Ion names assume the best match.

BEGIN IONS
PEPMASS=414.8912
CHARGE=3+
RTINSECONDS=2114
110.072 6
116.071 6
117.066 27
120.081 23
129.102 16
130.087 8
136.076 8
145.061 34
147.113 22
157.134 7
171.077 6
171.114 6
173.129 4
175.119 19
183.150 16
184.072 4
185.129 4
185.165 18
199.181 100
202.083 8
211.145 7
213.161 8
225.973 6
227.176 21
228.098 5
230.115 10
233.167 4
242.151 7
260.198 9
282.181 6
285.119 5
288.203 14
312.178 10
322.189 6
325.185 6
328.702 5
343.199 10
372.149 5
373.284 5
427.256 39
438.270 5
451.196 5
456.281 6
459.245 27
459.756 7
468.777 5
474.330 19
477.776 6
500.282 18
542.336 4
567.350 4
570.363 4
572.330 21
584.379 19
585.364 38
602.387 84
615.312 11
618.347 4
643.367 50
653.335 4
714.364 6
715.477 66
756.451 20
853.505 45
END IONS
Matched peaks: 175.119: y1, 312.178: y2, 459.245: y3, 572.330: y4, 643.367: y5, 322.189: y5^2, 756.451: y6, 853.505: y7, 427.256: y7^2, 477.776: y8^2, 145.061: b2, 202.083: b3, 468.777: y8-18^2, 184.072: b3-18, 372.149: b5-18, 117.066: a2, 282.181: internal PLA, 542.336: internal PLALF, 110.072: imm. H, 120.081: imm. F
Proposed peptides:
* SGGSTPLALFHR - 99%
Formula: C55H87N17O16 | Theoretical neutral mass: 1241.6517 Da | Intensity explained: 36% | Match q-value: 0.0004 | Peptide ends: one end was not made by the enzyme | Order not shown by the fragments: S1-G2

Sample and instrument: Organism(s): Scophthalmus maximus. The sample: material: liver lipid droplets; time: 48 hours post-injection; treatment: PBS injection (control). The digestion used trypsin. Spectra from Q Exactive HF, fragmentation method HCD.